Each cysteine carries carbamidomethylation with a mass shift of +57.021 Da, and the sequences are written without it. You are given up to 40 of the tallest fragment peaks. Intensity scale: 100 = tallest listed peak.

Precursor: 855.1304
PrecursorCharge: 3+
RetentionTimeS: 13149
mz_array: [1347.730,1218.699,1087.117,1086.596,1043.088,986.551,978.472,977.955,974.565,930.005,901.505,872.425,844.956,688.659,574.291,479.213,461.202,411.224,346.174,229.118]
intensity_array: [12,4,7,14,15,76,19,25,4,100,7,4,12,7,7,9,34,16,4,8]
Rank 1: LDYSILGLNNLELMSDKLEVRK, probability 90%
Formula: C113H191N29O36S; Calculated monoisotopic mass: 2562.3727 Da; Matched intensity: 79%; Backbone bonds with an ion: 10 of 21; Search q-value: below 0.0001; Species: Pseudomonas putida; Observed mass: 2562.369 Da; Order not shown by the fragments: L1-D2, N9-L11, L13-M14, S15-K22
Annotated peaks: 229.118 b(2), 461.202 b(4)-H2O, 479.213 b(4), 574.291 b(5)-H2O, 844.956 y(14) 2+, 901.505 y(15) 2+, 930.005 y(16) 2+, 974.565 y(8), 986.551 y(17) 2+, 1043.088 y(18) 2+, 1086.596 y(19) 2+, 1218.699 y(10), 1347.730 y(11)

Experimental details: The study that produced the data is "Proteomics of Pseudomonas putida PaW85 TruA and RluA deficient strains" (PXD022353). This one is from Pseudomonas putida KT2440. The sample: strain: PaW85 (KT2440 isogenic); material: whole cells; genotype: truA deletion; medium: M9 glucose + casamino acids; time: mid-log phase. Proteins were proteolysed with trypsin. Acquisition instrument: LTQ Orbitrap XL.